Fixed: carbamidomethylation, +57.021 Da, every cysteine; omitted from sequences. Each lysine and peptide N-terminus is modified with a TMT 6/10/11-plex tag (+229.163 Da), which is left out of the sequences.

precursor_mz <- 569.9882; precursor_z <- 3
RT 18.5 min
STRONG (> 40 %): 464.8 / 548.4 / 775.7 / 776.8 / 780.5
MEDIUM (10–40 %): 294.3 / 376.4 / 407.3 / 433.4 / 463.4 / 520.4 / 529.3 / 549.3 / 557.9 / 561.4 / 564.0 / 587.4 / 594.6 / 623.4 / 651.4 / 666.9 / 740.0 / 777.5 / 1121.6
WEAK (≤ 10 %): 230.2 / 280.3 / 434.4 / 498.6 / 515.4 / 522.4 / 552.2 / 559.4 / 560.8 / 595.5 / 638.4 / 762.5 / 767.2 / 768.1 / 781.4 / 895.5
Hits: {"KPEDEMSGK": "confident"}
Modified residues: only the fixed ones | Monoisotopic mass: 1706.9482 Da | Bond coverage: 7 of 8 | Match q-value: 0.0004 | Precursor neutral mass: 1706.943 Da
Ion assignments:
b4²⁺ 464.8
y5 780.5
parent-H2O³⁺ 564.0
y8²⁺ 561.4
b8²⁺ 666.9
b5²⁺ 529.3
y3 520.4
y2 433.4
y1 376.4
b3²⁺ 407.3
y8 1121.6
b1 587.4
y4 651.4
b1²⁺ 294.3
y6 895.5
b7²⁺ 638.4
a1 559.4
y8-H2O²⁺ 552.2
y5 isotope 781.4
y5-H2O 762.5
y2 isotope 434.4

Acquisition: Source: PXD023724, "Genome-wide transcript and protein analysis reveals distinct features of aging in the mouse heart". Derived from Mus musculus. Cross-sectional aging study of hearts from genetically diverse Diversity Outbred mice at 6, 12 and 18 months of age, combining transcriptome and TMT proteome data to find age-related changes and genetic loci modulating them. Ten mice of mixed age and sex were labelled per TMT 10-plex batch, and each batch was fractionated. Experimental condition: strain: Diversity Outbred; material: heart; mixed in run: 10 mice of ages 6, 12 and 18 months, both sexes. The protein sample was treated with trypsin for digestion. The instrument was Orbitrap Fusion, and the fragmentation method was CID. Expect fragment mass errors of up to 0.5 m/z.